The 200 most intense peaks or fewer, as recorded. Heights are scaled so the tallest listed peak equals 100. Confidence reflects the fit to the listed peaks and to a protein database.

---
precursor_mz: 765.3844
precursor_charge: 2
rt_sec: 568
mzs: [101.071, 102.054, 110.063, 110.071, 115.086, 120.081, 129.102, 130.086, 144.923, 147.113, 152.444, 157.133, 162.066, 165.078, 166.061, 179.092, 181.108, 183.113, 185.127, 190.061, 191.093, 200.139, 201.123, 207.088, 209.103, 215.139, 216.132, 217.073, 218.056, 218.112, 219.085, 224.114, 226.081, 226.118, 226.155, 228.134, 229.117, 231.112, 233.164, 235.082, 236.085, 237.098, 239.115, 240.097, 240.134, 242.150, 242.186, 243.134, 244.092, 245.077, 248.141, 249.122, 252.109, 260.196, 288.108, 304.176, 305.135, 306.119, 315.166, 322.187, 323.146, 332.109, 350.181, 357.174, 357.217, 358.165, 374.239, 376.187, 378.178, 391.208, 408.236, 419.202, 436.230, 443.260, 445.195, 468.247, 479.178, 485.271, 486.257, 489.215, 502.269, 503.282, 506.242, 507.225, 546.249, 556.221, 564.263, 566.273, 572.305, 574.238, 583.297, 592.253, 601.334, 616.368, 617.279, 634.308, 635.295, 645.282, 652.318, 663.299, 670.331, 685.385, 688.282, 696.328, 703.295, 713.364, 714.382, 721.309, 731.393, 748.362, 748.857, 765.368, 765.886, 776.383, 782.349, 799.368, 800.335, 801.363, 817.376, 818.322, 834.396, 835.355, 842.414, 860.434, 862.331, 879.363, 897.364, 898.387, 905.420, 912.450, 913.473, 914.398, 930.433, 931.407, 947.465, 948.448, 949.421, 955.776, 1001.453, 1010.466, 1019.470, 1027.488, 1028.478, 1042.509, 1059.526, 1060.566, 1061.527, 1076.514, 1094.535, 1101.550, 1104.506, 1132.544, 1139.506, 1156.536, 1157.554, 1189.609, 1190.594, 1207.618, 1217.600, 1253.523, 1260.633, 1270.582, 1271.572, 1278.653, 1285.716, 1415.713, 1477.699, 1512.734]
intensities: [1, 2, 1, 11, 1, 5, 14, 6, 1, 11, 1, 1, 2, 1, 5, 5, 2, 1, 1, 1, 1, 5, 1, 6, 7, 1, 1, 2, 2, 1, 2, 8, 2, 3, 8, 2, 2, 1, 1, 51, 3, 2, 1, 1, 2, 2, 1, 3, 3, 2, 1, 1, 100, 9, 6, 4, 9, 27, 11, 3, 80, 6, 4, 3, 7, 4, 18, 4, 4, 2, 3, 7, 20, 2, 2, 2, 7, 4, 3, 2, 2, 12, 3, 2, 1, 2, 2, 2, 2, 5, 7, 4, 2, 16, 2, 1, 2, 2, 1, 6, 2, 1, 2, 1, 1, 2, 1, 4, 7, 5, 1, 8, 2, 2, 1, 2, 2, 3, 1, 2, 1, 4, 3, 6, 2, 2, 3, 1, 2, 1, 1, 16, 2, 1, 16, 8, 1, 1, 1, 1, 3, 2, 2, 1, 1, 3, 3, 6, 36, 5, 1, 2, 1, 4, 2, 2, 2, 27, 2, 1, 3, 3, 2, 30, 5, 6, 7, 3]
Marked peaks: 252.109 [b2]; 323.146 [b3]; 235.082 [b2-NH3]; 1094.535 [y9]; 1278.653 [y11]; 1207.618 [y10]; 306.119 [b3-NH3]; 436.230 [b4]; 374.239 [y3]; 616.368 [y5]; 914.398 [b8]; 947.465 [y8]; 129.102 [y1-H2O]; 503.282 [y4]; 147.113 [y1]; 110.071 [H immonium]; 260.196 [y2]; 305.135 [b3-H2O]; 224.114 [a2]; 479.178 [internal FSED]; 419.202 [b4-NH3]; 731.393 [y6]; 209.103 [internal HA]; 583.297 [b5]; 1415.713 [y12]; 130.086 [y1-NH3]; 860.434 [y7]; 332.109 [internal SED]; 200.139 [internal NL-CO]; 120.081 [F immonium]; 485.271 [y4-H2O]; 897.364 [b8-NH3]; 236.085 [b2-NH3 iso1]; 357.174 [internal LEN]; 486.257 [y4-NH3]; 322.187 [internal HAI]; 244.092 [internal EN]; 408.236 [a4]; 243.134 [internal LE]; 445.195 [internal SEDL]; 102.054 [E immonium]; 566.273 [b5-NH3]; 1027.488 [b9]; 181.108 [internal HA-CO]; 229.117 [internal DL]; 930.433 [y8-NH3]; 228.134 [internal NL]; 1189.609 [y10-H2O]; 226.081 [internal EN-H2O]; 1190.594 [y10-NH3]; 670.331 [b6]; 799.368 [b7]; 245.077 [internal ED]; 652.318 [b6-H2O]; 215.139 [internal LE-CO]; 201.123 [internal DL-CO]; 157.133 [internal AI-CO]; 782.349 [b7-NH3]; 242.186 [y2-H2O]; 185.127 [internal AI]; 1139.506 [b10-NH3]; 1010.466 [b9-NH3]
Hits:
#1 NHAIFSEDLENLK - 99%
Mods: none
Elemental formula: C67H104N18O23
Calculated mass: 1528.7522 Da
Precursor mass error: +1.4 ppm
Share of listed intensity explained: 71%
Observed mass: 1528.754 Da
Residues whose order the peaks leave open: none

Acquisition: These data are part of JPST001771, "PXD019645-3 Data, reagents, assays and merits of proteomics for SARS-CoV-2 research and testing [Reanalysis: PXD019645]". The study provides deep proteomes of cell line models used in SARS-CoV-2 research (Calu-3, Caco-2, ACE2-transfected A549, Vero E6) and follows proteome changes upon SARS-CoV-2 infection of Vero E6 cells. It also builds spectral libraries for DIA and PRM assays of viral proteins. The digestion used trypsin. The mass spectrometer used for acquisition was Orbitrap Fusion Lumos.